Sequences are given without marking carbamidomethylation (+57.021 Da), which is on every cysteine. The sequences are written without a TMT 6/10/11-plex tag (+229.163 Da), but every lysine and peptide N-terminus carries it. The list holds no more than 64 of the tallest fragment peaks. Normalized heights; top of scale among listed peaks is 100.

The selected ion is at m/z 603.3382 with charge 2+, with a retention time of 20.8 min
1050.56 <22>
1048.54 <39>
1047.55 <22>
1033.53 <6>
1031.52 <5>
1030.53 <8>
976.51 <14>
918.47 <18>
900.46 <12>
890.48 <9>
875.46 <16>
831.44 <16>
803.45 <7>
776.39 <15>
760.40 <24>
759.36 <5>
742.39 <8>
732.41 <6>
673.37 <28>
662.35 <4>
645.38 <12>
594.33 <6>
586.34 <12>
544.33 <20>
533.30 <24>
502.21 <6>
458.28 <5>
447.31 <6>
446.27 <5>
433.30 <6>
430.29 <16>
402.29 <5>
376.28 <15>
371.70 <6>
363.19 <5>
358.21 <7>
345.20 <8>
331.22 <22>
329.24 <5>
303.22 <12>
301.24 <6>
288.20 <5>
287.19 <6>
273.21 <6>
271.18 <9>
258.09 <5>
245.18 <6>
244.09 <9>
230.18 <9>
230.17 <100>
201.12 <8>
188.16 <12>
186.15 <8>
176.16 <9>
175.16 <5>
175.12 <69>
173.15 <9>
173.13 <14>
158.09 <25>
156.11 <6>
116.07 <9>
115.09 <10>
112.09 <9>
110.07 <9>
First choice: TVNESASLR (confidence 0.99)
Mods: only the fixed ones; Share of listed intensity explained: 64%; Bonds covered: 8 of 8; Measured neutral mass: 1204.662 Da
Identified fragments: intact tag at 230.17, y1 at 175.12, b4 at 673.37, y1-17 at 158.09, y5 at 533.30, b5 at 760.40, b1 at 331.22, b3 at 544.33, b7 at 918.47, y8 at 875.46, b6 at 831.44, b2 at 430.29, y7 at 776.39, int SL-28 at 173.13, b7-18 at 900.46, a4 at 645.38, a1 at 303.22, int NE at 244.09, y2-17 at 271.18, a7 at 890.48, imm(R-17) at 112.09, b5-18 at 742.39, int SL at 201.12, y3-17 at 358.21, a6 at 803.45, prec-18^2 at 594.33, a5 at 732.41, y2 at 288.20, y4 at 446.27, a2 at 402.29, y7-17 at 759.36, y6 at 662.35

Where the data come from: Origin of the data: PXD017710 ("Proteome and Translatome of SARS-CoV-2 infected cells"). The sample is from Homo sapiens. Recorded for this sample: run type: fraction series; material: cells; fraction: 2. Protein digestion was performed with trypsin. The peptide ions were fragmented by HCD; the mass spectrometer was Q Exactive HF.